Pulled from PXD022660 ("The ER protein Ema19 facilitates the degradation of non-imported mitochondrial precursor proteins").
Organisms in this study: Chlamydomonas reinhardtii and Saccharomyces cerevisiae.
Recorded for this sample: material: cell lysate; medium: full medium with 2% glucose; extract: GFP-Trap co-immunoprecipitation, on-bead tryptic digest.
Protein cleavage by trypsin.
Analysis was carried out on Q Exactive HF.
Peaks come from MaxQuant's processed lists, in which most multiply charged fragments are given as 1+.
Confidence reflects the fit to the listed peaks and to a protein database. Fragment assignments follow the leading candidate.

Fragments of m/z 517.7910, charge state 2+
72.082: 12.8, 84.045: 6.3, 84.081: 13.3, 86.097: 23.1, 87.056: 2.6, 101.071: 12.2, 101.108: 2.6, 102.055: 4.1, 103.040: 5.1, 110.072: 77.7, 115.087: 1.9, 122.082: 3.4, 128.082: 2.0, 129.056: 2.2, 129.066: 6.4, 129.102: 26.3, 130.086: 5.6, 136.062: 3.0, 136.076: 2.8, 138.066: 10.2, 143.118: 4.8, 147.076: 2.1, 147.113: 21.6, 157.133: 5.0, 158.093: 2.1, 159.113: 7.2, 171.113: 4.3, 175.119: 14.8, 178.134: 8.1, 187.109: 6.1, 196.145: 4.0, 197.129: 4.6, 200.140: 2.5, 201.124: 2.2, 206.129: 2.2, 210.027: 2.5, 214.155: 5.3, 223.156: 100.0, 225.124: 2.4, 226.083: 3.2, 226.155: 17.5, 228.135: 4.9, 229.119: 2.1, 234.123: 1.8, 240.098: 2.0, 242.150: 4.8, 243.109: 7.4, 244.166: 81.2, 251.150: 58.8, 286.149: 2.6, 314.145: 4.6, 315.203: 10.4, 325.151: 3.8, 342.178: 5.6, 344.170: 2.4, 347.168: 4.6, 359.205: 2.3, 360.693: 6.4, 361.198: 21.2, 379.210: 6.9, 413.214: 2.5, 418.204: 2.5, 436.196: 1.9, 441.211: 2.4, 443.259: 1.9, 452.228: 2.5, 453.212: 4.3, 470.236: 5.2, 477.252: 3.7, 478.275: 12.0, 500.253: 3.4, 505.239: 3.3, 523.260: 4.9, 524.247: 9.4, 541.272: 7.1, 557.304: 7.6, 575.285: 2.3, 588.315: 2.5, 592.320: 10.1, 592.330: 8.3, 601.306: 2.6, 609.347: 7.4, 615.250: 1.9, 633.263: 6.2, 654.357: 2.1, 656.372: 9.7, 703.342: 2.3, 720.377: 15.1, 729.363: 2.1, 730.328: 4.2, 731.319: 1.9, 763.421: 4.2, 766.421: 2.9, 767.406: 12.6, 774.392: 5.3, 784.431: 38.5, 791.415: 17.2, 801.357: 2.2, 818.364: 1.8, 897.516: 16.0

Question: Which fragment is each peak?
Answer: y1 +K at 147.113; y2 +P at 244.166; y3 +A at 315.203; y4 +Q at 443.259; y5 +N at 557.304; y6 +V at 656.372; y7 +Q at 784.431; y8 +I at 897.516; b2 +HI at 251.150; b3 +Q at 379.210; b4 +V at 478.275; b5 +N at 592.320; b6 +Q at 720.377; b6²⁺ at 360.693; b7 +A at 791.415; y1-H2O at 129.102; y1-NH3 at 130.086; y2-H2O at 226.155; y7-NH3 at 767.406; b3-H2O at 361.198; b7-NH3 at 774.392; a2 at 223.156; a7 at 763.421; internal QV-CO at 200.140; internal IQ-CO at 214.155; internal QV at 228.135; internal IQ at 242.150; internal NQ at 243.109; internal NQA at 314.145; internal QVN at 342.178; internal VNQA at 413.214; internal QVNQ at 470.236; Imm-V at 72.082; Imm-Q-NH3 at 84.045; Imm-K-NH3 at 84.081; Imm-L/I at 86.097; Imm-N at 87.056; Imm-Q at 101.071; Imm-K at 101.108; Imm-H at 110.072

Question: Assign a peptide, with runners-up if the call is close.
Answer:
#1 HIQVNQAPK: 99%

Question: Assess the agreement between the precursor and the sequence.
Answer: Taking 517.7907 as the calculated m/z, the error equals +0.5 ppm.